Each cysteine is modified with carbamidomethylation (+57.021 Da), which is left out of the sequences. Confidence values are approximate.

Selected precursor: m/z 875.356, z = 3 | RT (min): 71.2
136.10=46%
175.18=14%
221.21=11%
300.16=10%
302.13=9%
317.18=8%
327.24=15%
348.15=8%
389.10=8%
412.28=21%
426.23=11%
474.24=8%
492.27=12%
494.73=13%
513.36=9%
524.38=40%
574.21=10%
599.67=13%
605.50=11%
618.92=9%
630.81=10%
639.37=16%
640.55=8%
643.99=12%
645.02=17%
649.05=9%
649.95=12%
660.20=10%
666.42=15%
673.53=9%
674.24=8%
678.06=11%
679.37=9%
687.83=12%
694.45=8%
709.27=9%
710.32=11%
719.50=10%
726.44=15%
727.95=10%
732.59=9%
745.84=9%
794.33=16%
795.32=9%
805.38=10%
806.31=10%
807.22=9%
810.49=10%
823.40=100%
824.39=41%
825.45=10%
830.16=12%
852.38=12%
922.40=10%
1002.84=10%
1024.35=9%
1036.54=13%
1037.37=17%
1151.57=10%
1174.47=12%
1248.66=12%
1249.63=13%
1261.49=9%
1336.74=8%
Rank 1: DADSHS(ph)DNDHDSPDNVPSDVHLR
Chance of being right: 0.70
Could also be: DADSHSDNDHDS(ph)PDNVPSDVHLR, 0.20; DADS(ph)HSDNDHDSPDNVPSDVHLR, 0.10
The fragments leave the site open.
Protein's organism: Saccharomyces cerevisiae
Fragment ions (best match): 175.18 -> y1 | 302.13 -> b3 | 389.10 -> b4 | 412.28 -> y7^2 | 524.38 -> y4 | 639.37 -> y5 | 640.55 -> y5 isotope | 710.32 -> b7-H3PO4 | 726.44 -> y6 | 745.84 -> b14-H3PO4^2 | 794.33 -> y14^2 | 823.40 -> y7 | 824.39 -> y7 isotope | 922.40 -> b8 or y8 | 1036.54 -> y9 | 1037.37 -> b9 | 1151.57 -> y10 | 1174.47 -> b10 | 1248.66 -> y11

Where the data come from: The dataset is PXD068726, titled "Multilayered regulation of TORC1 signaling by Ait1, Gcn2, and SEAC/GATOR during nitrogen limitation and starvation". Source species: Saccharomyces cerevisiae. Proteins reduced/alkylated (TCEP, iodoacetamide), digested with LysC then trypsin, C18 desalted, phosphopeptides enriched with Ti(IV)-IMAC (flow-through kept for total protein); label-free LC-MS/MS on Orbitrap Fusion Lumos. Enzyme: trypsin. Mass spectrometer used: Orbitrap Fusion Lumos. Fragment masses are of low resolution, good to about 0.5 m/z.